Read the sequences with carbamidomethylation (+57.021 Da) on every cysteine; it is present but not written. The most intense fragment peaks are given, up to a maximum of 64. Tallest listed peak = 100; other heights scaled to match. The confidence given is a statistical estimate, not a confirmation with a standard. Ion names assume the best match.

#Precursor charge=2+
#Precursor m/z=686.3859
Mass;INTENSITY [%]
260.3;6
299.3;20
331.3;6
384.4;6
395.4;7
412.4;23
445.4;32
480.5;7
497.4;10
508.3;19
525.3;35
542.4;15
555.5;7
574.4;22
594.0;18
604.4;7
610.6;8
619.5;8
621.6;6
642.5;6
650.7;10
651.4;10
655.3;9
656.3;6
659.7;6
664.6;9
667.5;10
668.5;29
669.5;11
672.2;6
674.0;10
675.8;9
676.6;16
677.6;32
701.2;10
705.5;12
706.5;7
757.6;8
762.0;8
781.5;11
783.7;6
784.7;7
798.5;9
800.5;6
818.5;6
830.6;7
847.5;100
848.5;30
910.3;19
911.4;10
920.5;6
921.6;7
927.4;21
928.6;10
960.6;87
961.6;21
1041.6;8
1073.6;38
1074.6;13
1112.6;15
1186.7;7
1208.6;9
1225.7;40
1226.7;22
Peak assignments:
260.3  y2
331.3  y3
445.4  y4
574.4  y5
847.5  y7
960.6  y8
1073.6  y9
1186.7  y10
594.0  y10 2+
299.3  b3
412.4  b4
525.3  b5
798.5  b7
927.4  b8
1041.6  b9
1112.6  b10
1225.7  b11
830.6  y7-NH3
395.4  b4-NH3
508.3  b5-NH3
781.5  b7-NH3
1208.6  b11-NH3
384.4  a4
497.4  a5
677.6  precursor-H2O 2+
848.5  y7 M+1
928.6  b8 M+1
961.6  y8 M+1
1074.6  y9 M+1
1226.7  b11 M+1
Hits:
1) ANILLCLENAIK (confidence 99%)
Chemical formula: C60H106N16O18S
Precursor mass error: -1.4 ppm
Matched intensity: 68%
Backbone bonds with an ion: 9 of 11
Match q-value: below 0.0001
Order taken from the database: A1-N2, C6-L7

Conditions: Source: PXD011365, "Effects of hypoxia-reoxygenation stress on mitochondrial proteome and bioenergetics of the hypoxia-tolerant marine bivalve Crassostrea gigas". The sample derives from Magallana gigas. Protease used: trypsin. The fragment scans are low resolution (about ±0.5 m/z).